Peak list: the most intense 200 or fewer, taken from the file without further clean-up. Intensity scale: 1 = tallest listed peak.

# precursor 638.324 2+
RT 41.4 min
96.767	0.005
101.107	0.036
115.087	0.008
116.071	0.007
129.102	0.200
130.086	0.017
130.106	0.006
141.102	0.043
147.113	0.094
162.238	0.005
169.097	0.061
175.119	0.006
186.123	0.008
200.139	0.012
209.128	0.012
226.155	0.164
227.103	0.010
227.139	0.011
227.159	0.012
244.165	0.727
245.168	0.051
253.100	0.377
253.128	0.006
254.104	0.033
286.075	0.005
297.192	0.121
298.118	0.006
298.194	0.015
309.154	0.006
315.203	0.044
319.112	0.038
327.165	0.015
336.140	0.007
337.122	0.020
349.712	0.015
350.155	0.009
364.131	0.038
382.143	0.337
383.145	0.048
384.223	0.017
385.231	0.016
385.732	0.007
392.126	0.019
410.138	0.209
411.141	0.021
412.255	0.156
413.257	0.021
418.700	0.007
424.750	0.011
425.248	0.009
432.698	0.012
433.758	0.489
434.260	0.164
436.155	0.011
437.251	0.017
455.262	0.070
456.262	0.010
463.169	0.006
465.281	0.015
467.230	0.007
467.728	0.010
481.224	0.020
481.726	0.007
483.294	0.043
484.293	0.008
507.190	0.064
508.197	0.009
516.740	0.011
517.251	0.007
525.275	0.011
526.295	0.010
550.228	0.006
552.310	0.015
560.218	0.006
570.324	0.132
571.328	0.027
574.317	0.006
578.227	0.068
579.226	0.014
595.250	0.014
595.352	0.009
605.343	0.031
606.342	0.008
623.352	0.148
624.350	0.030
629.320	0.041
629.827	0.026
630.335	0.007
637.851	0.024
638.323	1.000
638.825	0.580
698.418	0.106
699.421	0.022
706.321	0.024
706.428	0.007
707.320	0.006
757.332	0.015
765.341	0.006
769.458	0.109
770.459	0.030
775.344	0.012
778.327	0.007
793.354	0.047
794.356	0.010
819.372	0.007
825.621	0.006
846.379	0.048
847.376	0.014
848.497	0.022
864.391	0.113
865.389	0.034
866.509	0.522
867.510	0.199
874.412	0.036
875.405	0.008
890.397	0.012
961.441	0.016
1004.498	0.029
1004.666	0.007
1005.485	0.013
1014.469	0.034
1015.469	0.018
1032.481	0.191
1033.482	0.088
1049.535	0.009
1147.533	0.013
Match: MPEPTKSAPAPK with a sodium ion in place of a proton (+21.982 Da); the site is not settled (90%)
Species: Homo sapiens
Fragment annotation:
mz,ion
147.113,y1
244.165,y2
315.203,y3
412.255,y4
483.294,y5
570.324,y6
698.418,y7
349.712,y7^2
578.227,b5
706.321,b6
793.354,b7
864.391,b8
432.698,b8^2
961.441,b9
481.224,b9^2
1032.481,b10
516.740,b10^2
129.102,y1-H2O
130.086,y1-NH3
226.155,y2-H2O
227.139,y2-NH3
297.192,y3-H2O
552.310,y6-H2O
560.218,b5-H2O
775.344,b7-H2O
846.379,b8-H2O
1014.469,b10-H2O
550.228,a5
629.320,precursor-H2O^2
638.323,precursor^2
327.165,int SAPA
384.223,int KSAP
101.107,immonium K
130.106,y1-H2O 13C
227.159,y2-H2O 13C
245.168,y2 13C
298.194,y3-H2O 13C
413.257,y4 13C
481.726,b9^2 13C
484.293,y5 13C
571.328,y6 13C
579.226,b5 13C
629.827,precursor-H2O^2 13C
638.825,precursor^2 13C
699.421,y7 13C
707.320,b6 13C
794.356,b7 13C
847.376,b8-H2O 13C
865.389,b8 13C
1015.469,b10-H2O 13C
1033.482,b10 13C

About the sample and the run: The study's record names Homo sapiens and Mus musculus. Proteolytic enzyme: trypsin. The spectra were recorded on Q Exactive.